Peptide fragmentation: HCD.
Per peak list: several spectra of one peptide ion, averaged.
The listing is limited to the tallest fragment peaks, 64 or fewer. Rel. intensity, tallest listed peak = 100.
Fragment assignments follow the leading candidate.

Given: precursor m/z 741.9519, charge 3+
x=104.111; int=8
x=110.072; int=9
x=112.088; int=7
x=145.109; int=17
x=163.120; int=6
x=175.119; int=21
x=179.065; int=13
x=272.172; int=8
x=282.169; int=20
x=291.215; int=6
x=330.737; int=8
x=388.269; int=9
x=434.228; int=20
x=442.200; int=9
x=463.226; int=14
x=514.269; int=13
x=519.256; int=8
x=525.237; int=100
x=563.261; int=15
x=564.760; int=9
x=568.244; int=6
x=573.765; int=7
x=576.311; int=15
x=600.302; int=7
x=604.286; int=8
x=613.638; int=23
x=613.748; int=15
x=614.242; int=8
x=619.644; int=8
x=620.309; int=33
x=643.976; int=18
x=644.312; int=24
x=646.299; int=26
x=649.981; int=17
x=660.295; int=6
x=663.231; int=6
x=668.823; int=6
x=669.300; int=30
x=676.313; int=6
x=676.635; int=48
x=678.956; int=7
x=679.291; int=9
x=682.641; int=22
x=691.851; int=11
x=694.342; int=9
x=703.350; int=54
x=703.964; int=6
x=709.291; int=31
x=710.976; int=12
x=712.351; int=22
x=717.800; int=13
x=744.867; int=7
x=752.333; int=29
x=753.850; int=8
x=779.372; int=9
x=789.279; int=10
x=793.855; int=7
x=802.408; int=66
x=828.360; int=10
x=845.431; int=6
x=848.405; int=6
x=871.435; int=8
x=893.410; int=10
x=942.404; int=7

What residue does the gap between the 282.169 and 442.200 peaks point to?
Gap of 160.031 observed, consistent with residue mass 160.031 for cysteine (C) with carbamidomethylation.

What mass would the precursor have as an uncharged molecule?
From (m/z − 1.00728) × 3 we get 2222.834 Da.

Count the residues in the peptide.
Number of residues: 16.

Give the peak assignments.
175.119: y1, 463.226: y4, 576.311: y5, 802.408: y7, 563.261: y9++, 669.300: y11++, 282.169: b1, 442.200: b2, 871.435: y8-H3PO4, 514.269: y9-H3PO4++, 620.309: y11-H3PO4++, 660.295: y11-H2O++, 752.333: y13-H3PO4++, 525.237: b3-H3PO4, 709.291: p-H3PO4+++, 110.072: imm(H), 112.088: imm(R-NH3), 145.109: intact tag

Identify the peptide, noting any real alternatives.
(+144.10)-HC(+57.02)T(+79.97)PS(+79.97)PDRS(+79.97)PELSSNR - 99%

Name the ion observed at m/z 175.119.
The annotation at m/z 175.119 is y1, which stands for the last residue (R), charge 1+.

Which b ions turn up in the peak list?
b1 and b2.